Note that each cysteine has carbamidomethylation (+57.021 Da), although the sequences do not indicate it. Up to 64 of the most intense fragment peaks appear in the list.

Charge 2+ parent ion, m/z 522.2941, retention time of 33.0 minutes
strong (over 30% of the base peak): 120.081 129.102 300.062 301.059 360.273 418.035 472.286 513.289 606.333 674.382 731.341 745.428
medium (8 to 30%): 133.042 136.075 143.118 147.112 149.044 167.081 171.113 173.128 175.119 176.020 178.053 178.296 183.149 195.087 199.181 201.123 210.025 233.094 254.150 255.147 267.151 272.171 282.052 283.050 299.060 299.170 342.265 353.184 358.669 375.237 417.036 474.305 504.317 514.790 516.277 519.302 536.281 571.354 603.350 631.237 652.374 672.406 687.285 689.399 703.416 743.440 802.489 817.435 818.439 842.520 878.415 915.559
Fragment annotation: y1 175.12, b3 299.17, b4-NH3 353.18, y3 375.24, y4 474.31, prec-H2O^2 513.29, y5 603.35, y6 674.38, y7 745.43
Candidate sequences: {"QGLAAEVSLR": "near certain"}
Elemental formula: C44H78N14O15; Calculated monoisotopic mass: 1042.5771 Da; Bonds covered: 6 of 9; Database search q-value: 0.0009; Residues the ladder does not order: Q1-L3, S8-L9

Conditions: Digestion: trypsin. Mass spectrometer LTQ Orbitrap Elite, fragmentation HCD.